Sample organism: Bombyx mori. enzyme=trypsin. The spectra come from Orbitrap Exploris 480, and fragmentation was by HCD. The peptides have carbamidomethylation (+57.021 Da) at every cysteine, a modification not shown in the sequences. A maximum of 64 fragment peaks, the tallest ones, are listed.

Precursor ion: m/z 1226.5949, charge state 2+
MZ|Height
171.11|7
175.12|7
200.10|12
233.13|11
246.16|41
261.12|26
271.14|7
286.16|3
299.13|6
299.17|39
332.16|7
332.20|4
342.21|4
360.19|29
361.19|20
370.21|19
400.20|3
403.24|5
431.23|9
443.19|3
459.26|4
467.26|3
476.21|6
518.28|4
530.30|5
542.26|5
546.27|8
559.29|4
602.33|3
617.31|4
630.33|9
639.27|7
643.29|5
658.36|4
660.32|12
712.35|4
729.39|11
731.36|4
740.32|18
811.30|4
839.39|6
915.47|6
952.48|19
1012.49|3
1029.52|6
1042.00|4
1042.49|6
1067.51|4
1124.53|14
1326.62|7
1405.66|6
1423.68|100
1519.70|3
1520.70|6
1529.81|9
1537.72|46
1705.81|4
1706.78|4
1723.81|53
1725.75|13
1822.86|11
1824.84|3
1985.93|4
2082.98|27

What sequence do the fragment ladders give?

Charge 2+ and m/z 1226.5949 put the neutral mass of the precursor at 2451.175 Da.

In the y series, reading runs from the C-terminus and begins at water plus a proton (19.018):
y1 175.12: +156.10 = R
y2 246.16: +71.04 = A
y3 361.19: +115.03 = D
y4 476.21: +115.02 = D
y5 639.27: +163.06 = Y
y6 740.32: +101.05 = T
y7 839.39: +99.07 = V
y8 952.48: +113.09 = L/I
y9 1067.51: +115.03 = D
y10 1124.53: +57.02 = G
y12 1326.62: +202.09 = a gap consistent with A + M, or T + T
y13 1423.68: +97.06 = P
y14 1537.72: +114.04 = N
y15 1723.81: +186.09 = W
y16 1822.86: +99.05 = V
y17 1985.93: +163.07 = Y
y18 2082.98: +97.05 = P
Between the last y ion and the whole peptide (MH+): 369.20 = residues left unassigned

b series | from N-terminus | start H+ (1.007):
b2 171.11: +170.10 = a gap consistent with A + V, or G + L/I
b3 299.17: +128.06 = Q
b4 370.21: +71.04 = A
b5 467.26: +97.05 = P
b6 630.33: +163.07 = Y
b7 729.39: +99.06 = V
b8 915.47: +186.08 = W
b9 1029.52: +114.05 = N

Result: {170.10}QAPYVWNP{202.09}GDLVTYDDAR, incomplete where a mass is shown. Leu and Ile weigh the same, so both are written L.

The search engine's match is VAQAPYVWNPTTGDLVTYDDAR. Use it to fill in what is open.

170.10 = VA (calculated 170.106)
202.09 = TT (calculated 202.095)
Peptide mass: 2451.171 Da (calculated).

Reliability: 99%
Identified fragments:
171.11: b2
175.12: y1
200.10: int. AQ
233.13: int. PY-CO
246.16: y2
261.12: int. PY
271.14: int. AQA
286.16: int. VW
299.17: b3
332.16: int. APY
342.21: a4
360.19: int. PYV
361.19: y3
370.21: b4
400.20: int. VWN
467.26: b5
476.21: y4
546.27: int. PYVW
602.33: a6
630.33: b6
639.27: y5
660.32: int. PYVWN
729.39: b7
740.32: y6
839.39: y7
915.47: b8
952.48: y8
1012.49: b9-NH3
1029.52: b9
1042.00: y18^2
1067.51: y9
1124.53: y10
1326.62: y12
1405.66: y13-H2O
1423.68: y13
1519.70: y14-H2O
1520.70: y14-NH3
1537.72: y14
1706.78: y15-NH3
1723.81: y15
1822.86: y16
1985.93: y17
2082.98: y18